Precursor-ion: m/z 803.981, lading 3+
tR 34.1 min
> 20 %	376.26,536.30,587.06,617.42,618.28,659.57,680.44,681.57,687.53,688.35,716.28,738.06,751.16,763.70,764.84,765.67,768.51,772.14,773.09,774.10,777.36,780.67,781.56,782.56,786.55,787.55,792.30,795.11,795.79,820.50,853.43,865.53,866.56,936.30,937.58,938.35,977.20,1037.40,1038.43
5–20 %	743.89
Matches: {"MDPNC(+57.02)SC(+57.02)ATGGSC(+57.02)TC(+57.02)AGSC(+57.02)K(+229.16)": "near certain, 99%"}
Molecular formula: C86[13C]4H149N28[15N]O36S6
Calculated monoisotopic mass: 2408.9149 Da
Explained intensity: 31%
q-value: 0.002
Source protein: Metallothionein-1E (MT1E, P04732)
Protein positions: 1-20
Protein's organism: Homo sapiens
Peaks accounted for:
376.26 → y1
536.30 → y2
587.06 → y8(2+)
680.44 → y4
681.57 → y4 isotope
687.53 → y11(2+)
738.06 → y12(2+)
853.43 → y14(2+)
936.30 → b8
977.20 → y16(2+)
1037.40 → b9
1038.43 → b9 isotope

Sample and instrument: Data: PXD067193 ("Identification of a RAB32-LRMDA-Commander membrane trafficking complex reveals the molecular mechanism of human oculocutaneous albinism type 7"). The sample is from Homo sapiens. Sample details: material: GFP-trap pulldown from cultured cells; treatment: GFP-trap pull-down; method: TMT 10plex, high-pH fractionated, SPS-MS3, Proteome Discoverer result file. Proteins were cut into peptides with trypsin. Fragmentation mode: CID. Expect fragment mass errors of up to 0.5 m/z.